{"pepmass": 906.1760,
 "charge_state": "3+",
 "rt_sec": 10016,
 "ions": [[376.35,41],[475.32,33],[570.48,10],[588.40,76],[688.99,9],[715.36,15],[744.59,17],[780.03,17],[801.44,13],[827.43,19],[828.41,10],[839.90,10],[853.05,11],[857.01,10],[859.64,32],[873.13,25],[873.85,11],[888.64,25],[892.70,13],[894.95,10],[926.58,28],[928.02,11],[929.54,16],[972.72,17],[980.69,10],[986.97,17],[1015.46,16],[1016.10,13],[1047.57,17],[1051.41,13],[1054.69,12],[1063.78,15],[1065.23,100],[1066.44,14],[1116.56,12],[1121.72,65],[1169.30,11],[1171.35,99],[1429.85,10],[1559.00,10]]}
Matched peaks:
376.35 → y1+
475.32 → y2+
588.40 → y3+
744.59 → y5+
859.64 → y6+
972.72 → y7+
827.43 → b6+
926.58 → b7+
1054.69 → b9+
1429.85 → b13+
715.36 → b13++
780.03 → b14++
873.13 → b15++
929.54 → b16++
986.97 → b17++
1015.46 → b18++
1065.23 → b19++
1121.72 → b20++
1171.35 → b21++
570.48 → y3-H2O+
828.41 → b6+ isotope
Best match: (tmt)-LEGLGQVGAGGNFEWLDGVLVK(tmt) (very strong)
Modified residues: a TMT 6/10/11-plex tag on the N-terminus and a TMT 6/10/11-plex tag on K22 | Explained intensity: 74% | From protein: AAA ATPase midasin (PAPYR_4090, A0ABQ8UKG5) | Protein positions: 2544-2565 | Measured neutral mass: 2715.506 Da

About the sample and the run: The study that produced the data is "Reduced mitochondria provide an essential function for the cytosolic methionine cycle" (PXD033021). Species: Paratrimastix pyriformis. Sample details: material: cells; tmt channels: differential centrifugation subcellular fractions (LOPIT). Digestion was done with trypsin. Instrument: Orbitrap Fusion (fragmentation by CID). Expect fragment mass errors of up to 0.5 m/z.